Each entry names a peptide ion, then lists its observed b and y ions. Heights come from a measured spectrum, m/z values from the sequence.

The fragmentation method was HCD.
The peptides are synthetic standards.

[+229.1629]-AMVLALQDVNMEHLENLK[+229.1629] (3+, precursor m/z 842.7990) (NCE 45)
301.207 47 b1
302.205 6 y3^2
376.276 67 y1
432.248 67 b2
489.360 16 y2
531.316 90 b3
603.403 16 y3
644.400 89 b4
715.437 100 b5
732.445 20 y4
828.521 21 b6
845.529 14 y5
956.580 4 b7
982.588 3 y6
1071.607 15 b8
1170.675 2 b9
1284.718 1 b10

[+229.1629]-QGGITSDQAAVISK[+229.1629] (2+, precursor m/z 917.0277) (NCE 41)
358.229 82 b1
376.276 56 y1
415.250 35 b2
463.308 93 y2
472.272 99 b3
576.392 57 y3
585.356 73 b4
675.460 26 y4
686.403 43 b5
746.497 23 y5
773.435 17 b6
817.534 15 y6
888.462 100 b7
945.593 12 y7
1016.521 44 b8
1060.620 6 y8
1087.558 50 b9
1147.652 5 y9
1158.595 44 b10
1248.700 5 y10
1257.664 16 b11
1370.748 3 b12

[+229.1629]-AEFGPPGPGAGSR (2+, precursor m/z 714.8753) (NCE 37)
175.119 43 y1
262.151 3 y2
301.207 72 b1
319.172 7 y3
349.683 2 y8^2
390.210 5 y4
398.209 5 y9^2
430.250 92 b2
447.231 3 y5
544.284 17 y6
577.318 45 b3
601.305 11 y7
634.340 100 b4
698.358 24 y8
731.393 22 b5
795.411 48 y9
828.445 3 b6
852.432 56 y10
885.467 48 b7
999.501 58 y11
1039.541 8 b9
1110.578 12 b10
1128.543 38 y12
1167.600 4 b11

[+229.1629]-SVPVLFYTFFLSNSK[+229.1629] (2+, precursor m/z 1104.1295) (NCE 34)
317.202 59 b1
376.276 17 y1
416.271 100 b2
463.308 15 y2
513.323 5 b3
536.305 1 y7^2
577.351 15 y3
612.392 33 b4
664.383 34 y4
725.476 34 b5
777.467 20 y5
872.544 24 b6
896.498 3 y13^2
924.535 22 y6
1035.608 12 b7
1071.604 21 y7
1136.655 9 b8
1172.651 26 y8
1283.724 6 b9
1335.715 27 y9
1430.792 8 b10
1482.783 26 y10
1543.876 4 b11
1595.867 16 y11
1630.908 2 b12
1694.936 3 y12
1744.951 1 b13
1791.988 41 y13
1831.983 1 b14
1891.057 2 y14